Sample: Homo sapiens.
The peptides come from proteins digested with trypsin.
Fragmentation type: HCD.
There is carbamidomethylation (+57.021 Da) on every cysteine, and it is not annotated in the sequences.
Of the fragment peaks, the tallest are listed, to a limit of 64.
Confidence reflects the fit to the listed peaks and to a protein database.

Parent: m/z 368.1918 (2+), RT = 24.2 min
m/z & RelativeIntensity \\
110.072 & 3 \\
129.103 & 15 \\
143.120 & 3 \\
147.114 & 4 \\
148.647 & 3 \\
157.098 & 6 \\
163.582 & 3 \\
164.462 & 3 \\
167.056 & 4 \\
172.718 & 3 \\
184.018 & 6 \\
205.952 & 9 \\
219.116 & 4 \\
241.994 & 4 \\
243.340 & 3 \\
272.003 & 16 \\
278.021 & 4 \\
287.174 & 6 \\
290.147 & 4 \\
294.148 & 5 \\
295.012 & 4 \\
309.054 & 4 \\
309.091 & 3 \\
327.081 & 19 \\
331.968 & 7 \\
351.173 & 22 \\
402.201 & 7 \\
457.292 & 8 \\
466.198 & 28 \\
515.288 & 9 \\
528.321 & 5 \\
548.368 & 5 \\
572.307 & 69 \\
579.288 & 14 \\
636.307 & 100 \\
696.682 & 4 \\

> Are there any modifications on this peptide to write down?
Yes, as follows: oxidation on M6.

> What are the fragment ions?
147.114 y(1)
294.148 y(2)
351.173 y(3)
466.198 y(4)
579.288 y(5)
290.147 y(5)^2
636.307 y(6)
157.098 b(2)
287.174 y(3)-CH4SO
402.201 y(4)-CH4SO
515.288 y(5)-CH4SO
572.307 y(6)-CH4SO
129.103 a(2)

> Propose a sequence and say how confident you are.
VGIDGM(+15.99)K, probability 99%

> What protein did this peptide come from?
FYVE, RhoGEF and PH domain-containing protein 4 (FGD4, Q96M96), residues 471 to 477.